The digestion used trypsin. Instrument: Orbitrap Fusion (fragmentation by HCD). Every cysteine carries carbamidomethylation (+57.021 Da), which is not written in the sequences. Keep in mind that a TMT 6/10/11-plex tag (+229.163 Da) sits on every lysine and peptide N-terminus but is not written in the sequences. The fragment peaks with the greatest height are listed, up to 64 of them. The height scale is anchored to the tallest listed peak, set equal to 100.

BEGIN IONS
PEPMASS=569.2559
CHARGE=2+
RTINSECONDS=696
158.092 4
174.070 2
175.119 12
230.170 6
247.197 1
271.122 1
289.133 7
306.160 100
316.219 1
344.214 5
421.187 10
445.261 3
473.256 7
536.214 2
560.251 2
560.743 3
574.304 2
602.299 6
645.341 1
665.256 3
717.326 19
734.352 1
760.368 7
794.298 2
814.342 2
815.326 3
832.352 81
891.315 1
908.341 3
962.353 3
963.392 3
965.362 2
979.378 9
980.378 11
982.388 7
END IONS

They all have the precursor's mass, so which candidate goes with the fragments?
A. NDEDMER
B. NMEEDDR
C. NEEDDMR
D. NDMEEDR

Candidate C, NEEDDMR.

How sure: secure, 99%
Fragment annotation:
y1-NH3+: 158.092
y1+: 175.119
whole tag: 230.170
y2-NH3+: 289.133
y2+: 306.160
a1+: 316.219
b1+: 344.214
y3+: 421.187
a2+: 445.261
b2+: 473.256
y4+: 536.214
p-H2O++: 560.251
p-NH3++: 560.743
a3+: 574.304
b3+: 602.299
y5+: 665.256
b4+: 717.326
y6+: 794.298
b5-H2O+: 814.342
b5-NH3+: 815.326
b5+: 832.352
b6+: 963.392